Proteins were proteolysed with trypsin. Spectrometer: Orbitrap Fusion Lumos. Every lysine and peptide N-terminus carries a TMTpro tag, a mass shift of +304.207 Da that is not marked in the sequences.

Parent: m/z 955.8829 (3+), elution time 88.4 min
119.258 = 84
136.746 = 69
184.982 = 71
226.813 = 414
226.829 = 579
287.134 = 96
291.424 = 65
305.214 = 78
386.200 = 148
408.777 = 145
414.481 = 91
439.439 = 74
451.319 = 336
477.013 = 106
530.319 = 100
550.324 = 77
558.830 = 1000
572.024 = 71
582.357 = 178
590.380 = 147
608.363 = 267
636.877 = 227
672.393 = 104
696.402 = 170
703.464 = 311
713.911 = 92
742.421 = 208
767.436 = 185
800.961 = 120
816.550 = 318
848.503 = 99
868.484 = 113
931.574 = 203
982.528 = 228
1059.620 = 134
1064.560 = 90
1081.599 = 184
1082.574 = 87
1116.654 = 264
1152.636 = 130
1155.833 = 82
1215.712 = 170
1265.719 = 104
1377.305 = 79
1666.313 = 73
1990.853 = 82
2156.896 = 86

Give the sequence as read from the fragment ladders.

The 3+ precursor ion, m/z 955.8829, has neutral mass 2864.627 Da.

Start at 19.018 (water plus a proton) and follow the y series from the C-terminus:
y1 451.319: +432.301 = K(+304.21)
y2 582.357: +131.038 = M
y3 696.402: +114.045 = N
y4 767.436: +71.034 = A
y5 868.484: +101.048 = T
y6 982.528: +114.044 = N
y7 1081.599: +99.071 = V
y8 1152.636: +71.037 = A
y9 1265.719: +113.083 = L/I
Delta mass, final y ion to intact peptide (MH+): 1599.92 = an open gap

b series, read from the N-terminus, beginning at a proton (1.007):
b? 590.380: +589.373 = a gap that could be V + W, after taking off the terminal +304.21
b? 703.464: +113.084 = L/I
b? 816.550: +113.086 = L/I
b? 931.574: +115.024 = D
b? 1059.620: +128.046 = Q
b? 1116.654: +57.034 = G
b? 1215.712: +99.058 = V

b 1215.712 plus y 1265.719 differs from the neutral mass plus two protons by 385.21 = an open gap

Result: [589.373 Da]LLDQGV[385.21 Da]LAVNTANMK, incomplete where a mass is shown. Each L may be isoleucine.

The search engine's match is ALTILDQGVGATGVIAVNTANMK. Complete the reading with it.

[+304.2071]-ALT weighs 589.376, for the gap of 589.373.
GATGV weighs 385.196, for the gap of 385.21.
Its calculated mass is 2864.629 Da, and the precursor gives 2864.627.

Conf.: secure
Labelled peaks: 451.319 -> y1, 582.357 -> y2, 696.402 -> y3, 767.436 -> y4, 868.484 -> y5, 982.528 -> y6, 1081.599 -> y7, 1152.636 -> y8, 1265.719 -> y9, 590.380 -> b3, 703.464 -> b4, 816.550 -> b5, 931.574 -> b6, 1059.620 -> b7, 1116.654 -> b8, 1215.712 -> b9, 1064.560 -> y7-NH3, 287.134 -> internal NTA, 386.200 -> internal AVNT, 305.214 -> cleaved tag